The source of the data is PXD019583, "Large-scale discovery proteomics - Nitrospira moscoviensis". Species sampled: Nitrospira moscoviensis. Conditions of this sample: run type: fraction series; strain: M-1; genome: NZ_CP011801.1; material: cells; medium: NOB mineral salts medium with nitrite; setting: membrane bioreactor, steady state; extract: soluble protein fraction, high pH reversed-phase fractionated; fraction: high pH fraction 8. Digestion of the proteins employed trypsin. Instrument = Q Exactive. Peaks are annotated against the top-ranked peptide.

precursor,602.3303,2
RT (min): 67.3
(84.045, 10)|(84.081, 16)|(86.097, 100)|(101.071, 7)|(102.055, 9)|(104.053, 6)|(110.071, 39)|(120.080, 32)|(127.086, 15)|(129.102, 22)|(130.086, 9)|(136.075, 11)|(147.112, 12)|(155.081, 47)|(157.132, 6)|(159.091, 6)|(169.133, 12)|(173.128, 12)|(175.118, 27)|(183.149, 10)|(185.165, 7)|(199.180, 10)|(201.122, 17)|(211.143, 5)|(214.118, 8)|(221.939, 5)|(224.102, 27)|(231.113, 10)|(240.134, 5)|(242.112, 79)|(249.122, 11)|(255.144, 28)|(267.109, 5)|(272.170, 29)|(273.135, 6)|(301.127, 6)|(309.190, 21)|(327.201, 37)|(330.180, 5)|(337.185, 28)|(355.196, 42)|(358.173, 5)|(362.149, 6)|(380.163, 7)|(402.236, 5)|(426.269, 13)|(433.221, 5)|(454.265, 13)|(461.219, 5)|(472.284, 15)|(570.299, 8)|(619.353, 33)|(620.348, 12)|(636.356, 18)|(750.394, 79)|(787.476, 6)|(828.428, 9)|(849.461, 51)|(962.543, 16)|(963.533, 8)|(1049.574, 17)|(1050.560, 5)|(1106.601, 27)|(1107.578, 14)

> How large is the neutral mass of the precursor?
It is 1202.646 Da, since (m/z − 1.00728) × 2 gives that value.

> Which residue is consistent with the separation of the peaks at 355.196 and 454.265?
The distance between the peaks is 99.069, which fits the residue mass of valine (V), 99.068.

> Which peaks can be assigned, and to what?
  175.118 y(1)+
  272.170 y(2)+
  472.284 y(4)+
  619.353 y(5)+
  750.394 y(6)+
  849.461 y(7)+
  962.543 y(8)+
  1049.574 y(9)+
  1106.601 y(10)+
  155.081 b(2)+
  242.112 b(3)+
  355.196 b(4)+
  454.265 b(5)+
  255.144 y(2)-NH3+
  224.102 b(3)-H2O+
  337.185 b(4)-H2O+
  127.086 a(2)+
  214.118 a(3)+
  327.201 a(4)+
  426.269 a(5)+
  173.128 int SL-CO
  201.122 int SL
  231.113 int VM
  249.122 int FT
  362.149 int MFT-H2O
  380.163 int MFT
  86.097 immonium L/I
  104.053 immonium M
  120.080 immonium F

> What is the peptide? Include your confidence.
PGSLVMFTVPR, almost certain, 99%

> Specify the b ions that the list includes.
b2, b3, b4 and b5.

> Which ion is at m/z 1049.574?
m/z 1049.574 is due to y(9)+, that is, the last 9 residues (SLVMFTVPR), charge 1+.